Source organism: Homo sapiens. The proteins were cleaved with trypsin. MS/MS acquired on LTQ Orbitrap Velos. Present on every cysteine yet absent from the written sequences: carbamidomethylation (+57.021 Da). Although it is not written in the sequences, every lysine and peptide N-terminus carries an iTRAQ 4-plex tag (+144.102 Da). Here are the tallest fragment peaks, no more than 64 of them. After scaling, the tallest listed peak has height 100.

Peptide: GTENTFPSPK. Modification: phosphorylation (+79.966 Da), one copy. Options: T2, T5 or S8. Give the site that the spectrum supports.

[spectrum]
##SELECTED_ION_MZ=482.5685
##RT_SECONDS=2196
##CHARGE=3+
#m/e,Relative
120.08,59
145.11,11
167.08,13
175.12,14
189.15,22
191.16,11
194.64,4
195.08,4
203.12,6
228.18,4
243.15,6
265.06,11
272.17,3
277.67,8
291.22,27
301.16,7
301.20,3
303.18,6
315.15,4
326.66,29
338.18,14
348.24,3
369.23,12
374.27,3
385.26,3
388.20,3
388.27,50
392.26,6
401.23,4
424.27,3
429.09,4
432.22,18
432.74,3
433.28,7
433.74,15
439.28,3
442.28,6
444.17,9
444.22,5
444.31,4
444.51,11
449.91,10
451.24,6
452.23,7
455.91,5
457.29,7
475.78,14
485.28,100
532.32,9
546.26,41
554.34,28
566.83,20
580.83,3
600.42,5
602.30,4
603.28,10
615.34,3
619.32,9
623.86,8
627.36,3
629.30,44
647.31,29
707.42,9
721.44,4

y4++ at 326.66 and b5 at 647.31: consistent with S8, not with T5. A fit to y4++ at 326.66, b4 at 546.26 and b5 at 647.31 is obtained with S8 and not with T2. GTENTFPS(ph)PK, with S8 as the site.

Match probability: 99%
Peaks accounted for: 291.22 [y1], 388.27 [y2], 194.64 [y2++], 326.66 [y4++], 303.18 [b2], 432.22 [b3], 546.26 [b4], 647.31 [b5], 457.29 [y3-H3PO4], 554.34 [y4-H3PO4], 277.67 [y4-H3PO4++], 629.30 [b5-H2O], 619.32 [a5], 449.91 [prec-H3PO4+++], 265.06 [internal PS(ph)], 120.08 [imm. F], 145.11 [cleaved tag]